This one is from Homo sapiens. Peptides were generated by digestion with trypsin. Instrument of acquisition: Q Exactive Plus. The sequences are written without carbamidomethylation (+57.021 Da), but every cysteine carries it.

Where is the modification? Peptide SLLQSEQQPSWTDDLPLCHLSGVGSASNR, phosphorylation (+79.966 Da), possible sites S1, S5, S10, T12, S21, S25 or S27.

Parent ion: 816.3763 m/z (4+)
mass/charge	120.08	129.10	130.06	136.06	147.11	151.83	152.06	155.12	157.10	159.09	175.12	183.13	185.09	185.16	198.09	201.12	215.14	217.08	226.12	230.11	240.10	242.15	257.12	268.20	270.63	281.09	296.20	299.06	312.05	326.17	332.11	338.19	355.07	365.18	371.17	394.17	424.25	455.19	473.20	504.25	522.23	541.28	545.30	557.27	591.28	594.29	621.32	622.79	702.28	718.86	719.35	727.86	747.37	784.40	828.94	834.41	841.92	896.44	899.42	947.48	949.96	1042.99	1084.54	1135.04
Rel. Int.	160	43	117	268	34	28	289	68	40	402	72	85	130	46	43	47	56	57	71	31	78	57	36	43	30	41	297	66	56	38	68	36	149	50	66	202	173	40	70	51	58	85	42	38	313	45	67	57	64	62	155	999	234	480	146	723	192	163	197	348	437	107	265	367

On the basis of b2 at 281.09, b3 at 394.17 and b4 at 522.23, the site that fits is S1, not S5. There is a fit between b3 at 394.17, b4 at 522.23 and y21++ at 1135.04 and S1, and none between b3 at 394.17, b4 at 522.23 and y21++ at 1135.04 and S10. Ion evidence (b3 at 394.17, y18++ at 949.96 and y21++ at 1135.04) fits S1, not T12. The modification is on S1: S(ph)LLQSEQQPSWTDDLPLCHLSGVGSASNR.

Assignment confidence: near certain
Annotation: GV-CO internal = 129.10, GV internal = 157.10, imm. W = 159.09, y1 = 175.12, PS internal = 185.09, LS internal = 201.12, SE internal = 217.08, QP internal = 226.12, LQ internal = 242.15, QQ internal = 257.12, b2 = 281.09, b3-H3PO4 = 296.20, DLP internal = 326.17, TDD internal = 332.11, y8-H2O++ = 365.18, PSW internal = 371.17, b3 = 394.17, b4-H3PO4 = 424.25, QSEQ internal = 473.20, b4 = 522.23, y6 = 591.28, PLCHL internal = 621.32, y12++ = 622.79, PSWTDD internal = 702.28, y14-H2O++ = 718.86, y14-NH3++ = 719.35, y14++ = 727.86, y8 = 747.37, y15++ = 784.40, y9 = 834.41, y16++ = 841.92, b8-H3PO4 = 896.44, y17++ = 899.42, y10 = 947.48, y18++ = 949.96, y19++ = 1042.99, y11 = 1084.54, y21++ = 1135.04